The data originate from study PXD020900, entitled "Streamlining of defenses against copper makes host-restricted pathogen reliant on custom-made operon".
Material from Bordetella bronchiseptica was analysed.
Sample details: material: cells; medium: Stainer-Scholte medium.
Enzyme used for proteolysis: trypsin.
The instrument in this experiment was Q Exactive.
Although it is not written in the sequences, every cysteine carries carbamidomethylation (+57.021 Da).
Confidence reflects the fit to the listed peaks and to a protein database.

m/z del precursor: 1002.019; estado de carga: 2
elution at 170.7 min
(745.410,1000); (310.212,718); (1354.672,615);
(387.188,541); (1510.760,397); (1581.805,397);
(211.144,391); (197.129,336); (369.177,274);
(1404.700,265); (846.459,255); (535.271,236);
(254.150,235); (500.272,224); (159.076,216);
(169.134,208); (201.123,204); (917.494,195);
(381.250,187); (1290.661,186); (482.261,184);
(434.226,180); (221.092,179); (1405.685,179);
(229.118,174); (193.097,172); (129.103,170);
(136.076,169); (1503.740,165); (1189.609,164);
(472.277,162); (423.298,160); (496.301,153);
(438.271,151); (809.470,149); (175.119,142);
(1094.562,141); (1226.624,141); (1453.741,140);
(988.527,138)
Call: GTLDIVNTSNAATPLTTADK
Chance of being right: 99%
Close rivals: -
Modified residues: none
Elemental formula: C84H143N23O33
Monoisotopic mass: 2002.0219 Da
Taxon: Bordetella bronchiseptica
Neutral mass: 2002.023 Da
Specificity: one end was not made by the enzyme
Residues whose order the peaks leave open: G1-T2, L3-D4, S9-N10, P14-L15, T17-K20
Peak labels: 745.410: y7, 387.188: b4, 211.144: internal PL, 369.177: b4-H2O, 1404.700: y14, 846.459: y8, 535.271: y5, 254.150: b3-H2O, 500.272: b5, 159.076: b2, 201.123: internal LD-CO, 917.494: y9, 1290.661: y13, 482.261: b5-H2O, 434.226: y4, 229.118: internal LD, 129.103: y1-H2O, 1189.609: y12, 472.277: a5, 988.527: y10